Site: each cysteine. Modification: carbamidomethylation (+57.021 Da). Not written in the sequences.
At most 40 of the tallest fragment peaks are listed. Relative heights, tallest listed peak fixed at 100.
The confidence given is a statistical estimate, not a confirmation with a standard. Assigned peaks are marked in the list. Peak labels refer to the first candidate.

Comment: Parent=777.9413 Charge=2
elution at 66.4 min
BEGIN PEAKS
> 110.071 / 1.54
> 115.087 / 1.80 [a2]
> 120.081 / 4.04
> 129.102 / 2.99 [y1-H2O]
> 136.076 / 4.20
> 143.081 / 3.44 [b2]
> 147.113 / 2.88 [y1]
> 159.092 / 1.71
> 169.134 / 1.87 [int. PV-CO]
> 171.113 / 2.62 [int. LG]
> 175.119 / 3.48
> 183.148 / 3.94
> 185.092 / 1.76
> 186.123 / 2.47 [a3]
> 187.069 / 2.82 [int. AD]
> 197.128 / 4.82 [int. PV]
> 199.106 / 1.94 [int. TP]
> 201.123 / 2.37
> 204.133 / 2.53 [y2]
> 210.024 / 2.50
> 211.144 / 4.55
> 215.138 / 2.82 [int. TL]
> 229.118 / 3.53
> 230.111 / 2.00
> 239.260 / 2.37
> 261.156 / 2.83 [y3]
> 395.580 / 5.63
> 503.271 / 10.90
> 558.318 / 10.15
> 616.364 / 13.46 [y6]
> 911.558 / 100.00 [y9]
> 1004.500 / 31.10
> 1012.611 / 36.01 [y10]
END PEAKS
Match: AAADTLTPVVLELGGK (90%)
Elemental formula: C69H119N17O23
Calculated monoisotopic mass: 1553.8665 Da
Bond coverage: 7 of 15
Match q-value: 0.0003
From protein: Aldehyde dehydrogenase domain-containing protein (CHLRE_01g033350v5, A0A2K3E6W5)
Residues: 309-324
Protein's organism: Chlamydomonas reinhardtii
Precursor neutral mass: 1553.868 Da
Stretches of unproven order: A3-L6, P8-V10, L11-L13

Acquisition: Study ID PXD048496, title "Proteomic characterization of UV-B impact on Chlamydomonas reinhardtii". Species of origin: Chlamydomonas reinhardtii. Recorded for this sample: material: cells, membrane-enriched pellet; treatment: UV-B; time: 16 h; medium: High Salt Medium. Cleaved with trypsin. Source instrument: Q Exactive HF.